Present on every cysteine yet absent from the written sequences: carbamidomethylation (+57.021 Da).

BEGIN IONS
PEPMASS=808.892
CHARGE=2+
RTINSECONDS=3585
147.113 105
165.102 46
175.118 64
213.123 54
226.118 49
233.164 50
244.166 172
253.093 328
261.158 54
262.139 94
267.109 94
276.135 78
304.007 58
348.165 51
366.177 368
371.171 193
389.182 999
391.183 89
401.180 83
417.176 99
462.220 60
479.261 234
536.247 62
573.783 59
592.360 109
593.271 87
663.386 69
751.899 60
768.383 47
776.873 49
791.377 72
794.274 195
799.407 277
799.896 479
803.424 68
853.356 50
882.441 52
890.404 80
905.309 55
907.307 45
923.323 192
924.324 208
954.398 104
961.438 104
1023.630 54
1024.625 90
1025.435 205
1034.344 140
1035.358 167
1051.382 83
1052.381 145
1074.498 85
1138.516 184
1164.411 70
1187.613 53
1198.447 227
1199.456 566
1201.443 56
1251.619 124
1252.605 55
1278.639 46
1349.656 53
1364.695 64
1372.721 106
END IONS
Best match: DHLLLATMEAM[+15.9949]NGGK - fairly high
Modifications: oxidation on M11; Elemental formula: C67H113N19O23S2; Matched intensity: 33%; Bond coverage: 9 of 14; Organism: Bos taurus; Neutral mass: 1615.769 Da; Order not shown by the fragments: D1-H2, M8-E9, A10-N12
Peak assignments: 147.11: y1; 253.09: b2; 261.16: y3; 348.17: b3-H2O; 366.18: b3; 479.26: b4; 593.27: y6; 663.39: b6; 799.90: precursor-H2O++; 853.36: y8; 890.40: y9-CH4SO; 954.40: y9; 961.44: y10-CH4SO; 1025.44: y10; 1138.52: y11; 1187.61: y12-CH4SO; 1251.62: y12; 1349.66: b13-CH4SO; 1364.70: y13

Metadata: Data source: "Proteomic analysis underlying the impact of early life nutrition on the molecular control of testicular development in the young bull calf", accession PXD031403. The sample was prepared from Bos taurus. Sample details: material: testes parenchyma. Protease used: trypsin. Spectra from Q Exactive, fragmentation method HCD.